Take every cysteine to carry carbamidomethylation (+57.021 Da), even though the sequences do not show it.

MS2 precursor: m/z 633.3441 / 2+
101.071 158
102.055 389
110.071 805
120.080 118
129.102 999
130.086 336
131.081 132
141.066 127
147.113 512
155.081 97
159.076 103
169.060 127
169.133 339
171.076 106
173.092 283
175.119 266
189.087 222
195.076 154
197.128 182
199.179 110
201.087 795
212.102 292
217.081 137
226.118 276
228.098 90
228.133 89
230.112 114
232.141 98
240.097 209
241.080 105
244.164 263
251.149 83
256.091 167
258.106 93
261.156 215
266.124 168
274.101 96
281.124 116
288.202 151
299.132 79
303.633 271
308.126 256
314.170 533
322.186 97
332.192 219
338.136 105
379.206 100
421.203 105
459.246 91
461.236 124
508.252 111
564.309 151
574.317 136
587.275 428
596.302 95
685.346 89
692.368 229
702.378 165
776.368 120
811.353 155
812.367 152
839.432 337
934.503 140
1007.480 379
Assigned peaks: 129.10 is y1-H2O, 110.07 is imm(H), 201.09 is b2, 314.17 is b3, 147.11 is y1, 102.06 is imm(E), 839.43 is y7, 130.09 is y1-NH3, 173.09 is a2, 692.37 is b6, 332.19 is y3, 261.16 is y2, 702.38 is y6, 101.07 is imm(Q), 564.31 is b5, 934.50 is b8, 574.32 is y5, 461.24 is y4, 508.25 is int HQIE, 379.21 is int IHQ, 459.25 is b8-NH3++, 685.35 is y6-NH3
Leading candidate: AELIHQIEANK
Confidence: 0.99
Monoisotopic mass: 1264.6776 Da | Matched intensity: 50% | Bonds covered: 9 of 10 | Taxon: Homo sapiens | Precursor neutral mass: 1264.674 Da

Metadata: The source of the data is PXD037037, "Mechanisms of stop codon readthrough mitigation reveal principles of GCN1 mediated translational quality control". The study's record names Caenorhabditis elegans and Homo sapiens. Proteolysis was carried out with trypsin. The mass spectrometer used was Q Exactive HF, with HCD as the fragmentation method.